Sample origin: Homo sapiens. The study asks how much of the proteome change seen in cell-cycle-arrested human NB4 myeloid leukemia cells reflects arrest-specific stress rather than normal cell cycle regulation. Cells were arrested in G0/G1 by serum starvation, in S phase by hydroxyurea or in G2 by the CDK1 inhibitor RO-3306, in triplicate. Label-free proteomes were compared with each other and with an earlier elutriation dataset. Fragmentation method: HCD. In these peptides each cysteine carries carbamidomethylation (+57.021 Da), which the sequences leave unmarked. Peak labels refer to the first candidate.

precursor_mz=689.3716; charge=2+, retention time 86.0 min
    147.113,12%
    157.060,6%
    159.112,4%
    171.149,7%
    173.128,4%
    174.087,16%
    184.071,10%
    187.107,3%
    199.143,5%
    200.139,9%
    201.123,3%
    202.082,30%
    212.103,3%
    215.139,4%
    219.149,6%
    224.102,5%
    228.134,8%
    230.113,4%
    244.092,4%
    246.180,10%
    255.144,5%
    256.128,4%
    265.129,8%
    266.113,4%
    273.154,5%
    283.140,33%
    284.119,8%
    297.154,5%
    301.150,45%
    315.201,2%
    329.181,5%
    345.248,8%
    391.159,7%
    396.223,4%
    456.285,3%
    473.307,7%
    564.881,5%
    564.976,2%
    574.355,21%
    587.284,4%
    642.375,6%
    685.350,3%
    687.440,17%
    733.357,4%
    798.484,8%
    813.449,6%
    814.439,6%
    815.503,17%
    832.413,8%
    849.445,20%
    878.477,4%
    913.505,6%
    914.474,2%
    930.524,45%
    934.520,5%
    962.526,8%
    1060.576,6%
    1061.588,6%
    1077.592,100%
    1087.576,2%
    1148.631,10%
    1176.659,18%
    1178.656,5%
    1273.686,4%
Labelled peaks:
mz,ion
147.113,y1 +K
246.180,y2 +V
345.248,y3 +V
473.307,y4 +Q
574.355,y5 +T
687.440,y6 +L
815.503,y7 +Q
930.524,y8 +D
1077.592,y9 +F
1176.659,y10 +V
202.082,b2 +NS
301.150,b3 +V
456.285,y4-NH3
913.505,y8-NH3
184.071,b2-H2O
283.140,b3-H2O
174.087,a2
273.154,a3
159.112,int SV-CO
171.149,int VV-CO
187.107,int SV
199.143,int VV
200.139,int QV-CO
212.103,int TQ-H2O
215.139,int LT
228.134,int QV
230.113,int TQ
244.092,int DQ
329.181,int TQV
391.159,int FDQ
Rank 1: NSVFDQLTQVVK
Match confidence: 99%
Formula: C61H100N16O20
Theoretical neutral mass: 1376.7300 Da
Mass error: -1.0 ppm
Source protein: Dual specificity mitogen-activated protein kinase kinase 4 (MAP2K4, P45985)
Residues: 311-322
Order not shown by the fragments: N1-S2